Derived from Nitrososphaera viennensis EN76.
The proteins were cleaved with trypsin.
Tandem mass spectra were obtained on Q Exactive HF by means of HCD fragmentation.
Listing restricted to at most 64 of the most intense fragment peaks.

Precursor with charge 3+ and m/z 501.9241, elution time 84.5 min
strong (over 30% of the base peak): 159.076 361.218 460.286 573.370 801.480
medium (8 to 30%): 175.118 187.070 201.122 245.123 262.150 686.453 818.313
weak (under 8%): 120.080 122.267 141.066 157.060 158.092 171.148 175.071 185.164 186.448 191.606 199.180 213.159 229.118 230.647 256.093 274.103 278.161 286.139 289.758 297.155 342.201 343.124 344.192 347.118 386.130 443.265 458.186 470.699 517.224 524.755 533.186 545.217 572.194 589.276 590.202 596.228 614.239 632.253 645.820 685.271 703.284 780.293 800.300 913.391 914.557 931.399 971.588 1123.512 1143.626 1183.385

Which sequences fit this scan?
{"DASSGDGIDLLVVSR": "almost certain"}

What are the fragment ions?
175.12 y1
262.15 y2
361.22 y3
460.29 y4
230.65 y4(2+)
573.37 y5
686.45 y6
801.48 y7
914.56 y8
971.59 y9
1143.63 y11
187.07 b2
274.10 b3
533.19 b6
590.20 b7
703.28 b8
818.31 b9
931.40 b10
158.09 y1-NH3
245.12 y2-NH3
344.19 y3-NH3
256.09 b3-H2O
343.12 b4-H2O
572.19 b7-H2O
685.27 b8-H2O
800.30 b9-H2O
913.39 b10-H2O
159.08 a2
157.06 int(SS-H2O)
175.07 int(SS)
185.16 int(LV-CO)
201.12 int(ID-CO)
213.16 int(LV)
229.12 int(ID)
286.14 int(DGI)
342.20 int(IDL)
347.12 int(SSGD)